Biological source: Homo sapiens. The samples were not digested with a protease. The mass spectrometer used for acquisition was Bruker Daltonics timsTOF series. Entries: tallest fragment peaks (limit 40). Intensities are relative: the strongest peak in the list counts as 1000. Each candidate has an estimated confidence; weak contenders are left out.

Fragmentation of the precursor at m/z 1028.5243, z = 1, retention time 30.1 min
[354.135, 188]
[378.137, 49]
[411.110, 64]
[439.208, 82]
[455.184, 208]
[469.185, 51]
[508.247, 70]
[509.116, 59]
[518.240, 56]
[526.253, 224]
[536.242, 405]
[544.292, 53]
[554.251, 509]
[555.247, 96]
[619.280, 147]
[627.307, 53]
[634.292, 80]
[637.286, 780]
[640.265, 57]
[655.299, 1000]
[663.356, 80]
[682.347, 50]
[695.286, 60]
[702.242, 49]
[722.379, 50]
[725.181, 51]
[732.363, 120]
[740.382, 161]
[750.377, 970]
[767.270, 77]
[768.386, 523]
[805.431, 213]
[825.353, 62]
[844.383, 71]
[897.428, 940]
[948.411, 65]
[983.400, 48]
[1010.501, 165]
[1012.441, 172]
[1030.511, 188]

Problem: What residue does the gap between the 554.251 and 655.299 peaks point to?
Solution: The gap amounts to 101.048; the matching residue is threonine (T) at residue mass 101.048.

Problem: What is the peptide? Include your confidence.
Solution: SHETVTIEL
Estimated probability: 0.99

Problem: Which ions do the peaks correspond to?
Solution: 354.135 = b3, 455.184 = b4, 526.253 = a5, 536.242 = b5-H2O, 554.251 = b5, 555.247 = b5 iso1, 627.307 = a6, 637.286 = b6-H2O, 655.299 = b6, 740.382 = a7, 750.377 = b7-H2O, 768.386 = b7, 897.428 = b8, 1010.501 = prec-H2O

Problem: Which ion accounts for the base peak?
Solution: m/z 655.299: b6, the first 6 residues (SHETVT), charge 1+.

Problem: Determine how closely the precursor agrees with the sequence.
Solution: The calculated m/z equals 1028.5259; accordingly, the error equals -1.5 ppm.

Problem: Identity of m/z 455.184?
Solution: m/z 455.184 is assigned as b4, that is, the first 4 residues (SHET), charge 1+.

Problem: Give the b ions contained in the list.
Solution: b3, b4, b5, b6, b7 and b8.